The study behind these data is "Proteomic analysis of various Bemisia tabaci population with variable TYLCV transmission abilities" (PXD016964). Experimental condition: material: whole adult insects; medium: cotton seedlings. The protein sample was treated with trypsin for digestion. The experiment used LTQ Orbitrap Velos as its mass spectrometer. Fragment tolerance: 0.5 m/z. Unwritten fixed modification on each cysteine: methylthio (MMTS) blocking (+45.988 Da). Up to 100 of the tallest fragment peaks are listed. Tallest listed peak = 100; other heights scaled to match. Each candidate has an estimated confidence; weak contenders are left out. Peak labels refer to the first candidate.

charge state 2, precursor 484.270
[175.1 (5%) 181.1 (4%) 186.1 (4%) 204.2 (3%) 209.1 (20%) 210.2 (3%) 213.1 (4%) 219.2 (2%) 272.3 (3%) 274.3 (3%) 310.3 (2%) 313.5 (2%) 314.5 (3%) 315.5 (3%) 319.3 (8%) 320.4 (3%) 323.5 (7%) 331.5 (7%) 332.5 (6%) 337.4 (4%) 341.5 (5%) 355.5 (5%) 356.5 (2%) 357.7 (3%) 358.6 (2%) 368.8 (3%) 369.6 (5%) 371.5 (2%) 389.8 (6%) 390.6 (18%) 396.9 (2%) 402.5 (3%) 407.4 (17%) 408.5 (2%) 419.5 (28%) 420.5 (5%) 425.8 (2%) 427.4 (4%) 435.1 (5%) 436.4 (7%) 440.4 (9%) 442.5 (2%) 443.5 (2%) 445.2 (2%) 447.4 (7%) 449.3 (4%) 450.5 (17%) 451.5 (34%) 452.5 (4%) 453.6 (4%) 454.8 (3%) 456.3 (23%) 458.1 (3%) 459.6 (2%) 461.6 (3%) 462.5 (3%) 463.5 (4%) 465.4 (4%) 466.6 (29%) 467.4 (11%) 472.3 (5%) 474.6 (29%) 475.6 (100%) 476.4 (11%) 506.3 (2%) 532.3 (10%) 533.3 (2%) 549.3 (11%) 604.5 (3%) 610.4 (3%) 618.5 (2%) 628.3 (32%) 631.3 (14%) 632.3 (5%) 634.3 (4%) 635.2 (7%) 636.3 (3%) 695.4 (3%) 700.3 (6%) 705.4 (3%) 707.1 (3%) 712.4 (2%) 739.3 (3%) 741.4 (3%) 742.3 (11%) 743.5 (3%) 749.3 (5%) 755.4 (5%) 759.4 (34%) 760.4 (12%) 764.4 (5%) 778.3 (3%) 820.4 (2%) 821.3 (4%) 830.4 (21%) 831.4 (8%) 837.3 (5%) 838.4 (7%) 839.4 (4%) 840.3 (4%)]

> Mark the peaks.
181.1 a2
186.1 y2-H2O
204.2 y2
209.1 b2
475.6 parent-H2O(2+)
532.3 y5
533.3 y5 isotope
549.3 b5
631.3 y6
632.3 y6 isotope
741.4 y7-H2O
742.3 y7-NH3
743.5 y7-NH3 isotope
759.4 y7
760.4 y7 isotope
764.4 b7
821.3 b8
830.4 y8
831.4 y8 isotope

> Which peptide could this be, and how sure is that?
HAQVLSQGK [very high, 99%]

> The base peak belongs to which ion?
The peak at m/z 475.6 is assigned to parent-H2O(2+), which represents the whole peptide after loss of water.

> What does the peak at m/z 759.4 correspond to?
Peak m/z 759.4 -> y7: the last 7 residues (QVLSQGK), charge 1+.